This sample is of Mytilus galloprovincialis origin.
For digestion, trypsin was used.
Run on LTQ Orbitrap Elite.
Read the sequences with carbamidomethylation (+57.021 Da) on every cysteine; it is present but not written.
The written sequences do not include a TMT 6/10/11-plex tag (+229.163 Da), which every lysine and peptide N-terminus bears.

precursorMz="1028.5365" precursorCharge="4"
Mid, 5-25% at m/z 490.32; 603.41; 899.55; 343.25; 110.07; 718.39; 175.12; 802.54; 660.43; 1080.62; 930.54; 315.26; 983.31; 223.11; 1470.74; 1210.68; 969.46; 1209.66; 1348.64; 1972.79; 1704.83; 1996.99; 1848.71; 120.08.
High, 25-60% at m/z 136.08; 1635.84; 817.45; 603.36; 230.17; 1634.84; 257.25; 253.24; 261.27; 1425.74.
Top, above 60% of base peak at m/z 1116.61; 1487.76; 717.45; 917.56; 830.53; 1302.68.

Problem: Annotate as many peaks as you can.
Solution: 175.12 [y1 +R], 603.36 [y5], 718.39 [y6 +D], 817.45 [y7 +V], 930.54 [y8 +I], 1116.61 [y10 +GE], 1302.68 [y11 +W], 1487.76 [y13 +GQ], 1634.84 [y14 +F], 343.25 [b1 +L], 490.32 [b2 +F], 603.41 [b3 +I], 660.43 [b4 +G], 717.45 [b5 +G], 830.53 [b6 +L], 917.56 [b7 +S], 1080.62 [b8 +Y], 1209.66 [b9 +E], 1425.74 [b11 +TD], 1470.74 [y13-NH3], 899.55 [b7-H2O], 315.26 [a1], 802.54 [a6], 110.07 [H immonium], 120.08 [F immonium], 136.08 [Y immonium], 230.17 [cleaved tag], 1635.84 [y14 isotope]

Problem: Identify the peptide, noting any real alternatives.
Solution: LFIGGLSYETDEEGLKEHFGQWGEIVDVVVMR
ID confidence: 0.99

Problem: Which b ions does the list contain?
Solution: b1, b2, b3, b4, b5, b6, b7, b8, b9 and b11.

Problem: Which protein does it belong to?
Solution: Heterogeneous nuclear ribonucleoprotein A1/A3 (MGAL_10B024018, A0A8B6D100), residues 46 to 77.

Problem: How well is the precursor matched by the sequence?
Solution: Referenced to the computed m/z of 1028.5367, the error is -0.2 ppm.

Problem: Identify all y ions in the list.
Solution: y1, y5, y6, y7, y8, y10, y11, y13 and y14.